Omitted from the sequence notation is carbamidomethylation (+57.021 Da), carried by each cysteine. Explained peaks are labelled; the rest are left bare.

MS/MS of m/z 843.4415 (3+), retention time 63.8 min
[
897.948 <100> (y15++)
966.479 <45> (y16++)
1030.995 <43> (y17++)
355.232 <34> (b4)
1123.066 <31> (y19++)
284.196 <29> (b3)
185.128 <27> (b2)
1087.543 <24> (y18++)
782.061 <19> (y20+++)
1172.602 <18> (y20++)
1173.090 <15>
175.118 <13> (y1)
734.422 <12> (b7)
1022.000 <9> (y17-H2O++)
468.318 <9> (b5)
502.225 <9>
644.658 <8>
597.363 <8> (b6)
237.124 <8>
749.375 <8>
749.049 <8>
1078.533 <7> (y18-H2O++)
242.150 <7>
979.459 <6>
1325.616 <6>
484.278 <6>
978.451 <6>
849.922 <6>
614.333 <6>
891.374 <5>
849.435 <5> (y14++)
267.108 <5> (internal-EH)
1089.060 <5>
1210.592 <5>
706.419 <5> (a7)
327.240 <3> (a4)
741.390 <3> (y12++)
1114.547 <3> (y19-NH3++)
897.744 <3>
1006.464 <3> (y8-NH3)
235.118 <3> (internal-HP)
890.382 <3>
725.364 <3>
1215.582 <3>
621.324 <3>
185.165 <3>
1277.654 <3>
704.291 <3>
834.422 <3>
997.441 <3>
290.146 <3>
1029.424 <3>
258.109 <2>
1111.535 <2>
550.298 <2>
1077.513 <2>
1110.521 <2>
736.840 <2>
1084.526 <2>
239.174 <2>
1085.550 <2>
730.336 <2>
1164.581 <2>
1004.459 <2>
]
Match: AIVAIEHPSEVFVISCRPYGQR [0.90]
Intensity explained: 72%
Protein: Small ribosomal subunit protein uS2 (100116902, A0A7M7H7K0)
Residues: 66-87
Organism: Nasonia vitripennis
Neutral mass: 2527.303 Da

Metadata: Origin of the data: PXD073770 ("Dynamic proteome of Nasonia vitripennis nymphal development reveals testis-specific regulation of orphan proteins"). Organism of origin: Nasonia vitripennis. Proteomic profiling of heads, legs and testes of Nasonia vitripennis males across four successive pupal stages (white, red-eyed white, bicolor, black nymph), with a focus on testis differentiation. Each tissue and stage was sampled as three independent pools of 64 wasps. The peptides come from proteins digested with trypsin. These spectra were measured on Q Exactive HF.